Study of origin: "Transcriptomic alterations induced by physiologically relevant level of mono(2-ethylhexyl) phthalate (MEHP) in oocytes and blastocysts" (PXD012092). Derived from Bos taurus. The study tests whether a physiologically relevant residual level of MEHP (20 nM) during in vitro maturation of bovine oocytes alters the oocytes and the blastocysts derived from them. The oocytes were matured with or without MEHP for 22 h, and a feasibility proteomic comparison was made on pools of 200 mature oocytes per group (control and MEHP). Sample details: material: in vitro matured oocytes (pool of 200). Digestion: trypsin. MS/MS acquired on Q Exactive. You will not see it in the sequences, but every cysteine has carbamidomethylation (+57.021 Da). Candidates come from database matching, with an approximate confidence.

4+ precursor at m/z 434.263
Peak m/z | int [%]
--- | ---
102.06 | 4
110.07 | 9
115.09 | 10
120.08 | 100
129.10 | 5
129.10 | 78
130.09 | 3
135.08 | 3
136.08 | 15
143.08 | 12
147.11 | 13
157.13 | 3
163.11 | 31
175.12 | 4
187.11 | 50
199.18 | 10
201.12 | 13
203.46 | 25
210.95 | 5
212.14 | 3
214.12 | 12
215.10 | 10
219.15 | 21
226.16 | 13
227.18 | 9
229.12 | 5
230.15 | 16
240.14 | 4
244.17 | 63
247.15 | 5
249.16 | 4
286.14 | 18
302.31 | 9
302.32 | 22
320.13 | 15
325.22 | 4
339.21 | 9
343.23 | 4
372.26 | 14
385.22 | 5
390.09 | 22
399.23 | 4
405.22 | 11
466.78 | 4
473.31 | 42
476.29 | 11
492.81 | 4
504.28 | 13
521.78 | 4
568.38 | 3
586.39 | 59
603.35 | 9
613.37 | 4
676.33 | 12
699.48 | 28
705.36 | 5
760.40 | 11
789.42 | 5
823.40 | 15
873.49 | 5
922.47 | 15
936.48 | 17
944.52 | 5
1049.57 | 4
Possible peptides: {"VFKEVFGDLLLTKPK": "near certain, 99%"}
Mods: none
Chemical formula: C84H136N18O21
Share of listed intensity explained: 63%
Backbone bonds with an ion: 11 of 14
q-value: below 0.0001
Protein: 1-phosphatidylinositol 4,5-bisphosphate phosphodiesterase gamma (PLCG2, A0AAA9S613)
Residues: 475-489
Neutral mass: 1733.023 Da
Annotation: 102.06 = immonium E, 120.08 = immonium F, 129.10 = y1-H2O, 130.09 = y1-NH3, 147.11 = y1, 199.18 = int LL-CO, 201.12 = int EV-CO, 212.14 = int TK-H2O, 219.15 = a2, 226.16 = y2-H2O, 227.18 = int LL, 229.12 = int EV, 230.15 = int TK, 244.17 = y2, 247.15 = b2, 286.14 = int GDL, 320.13 = int FGD, 325.22 = int LTK-H2O, 343.23 = int LTK, 372.26 = y3, 399.23 = int GDLL, 405.22 = int FKE, 473.31 = y4, 476.29 = a4, 492.81 = y9^2+, 504.28 = b4, 568.38 = y5-H2O, 586.39 = y5, 603.35 = b5, 699.48 = y6, 922.47 = b8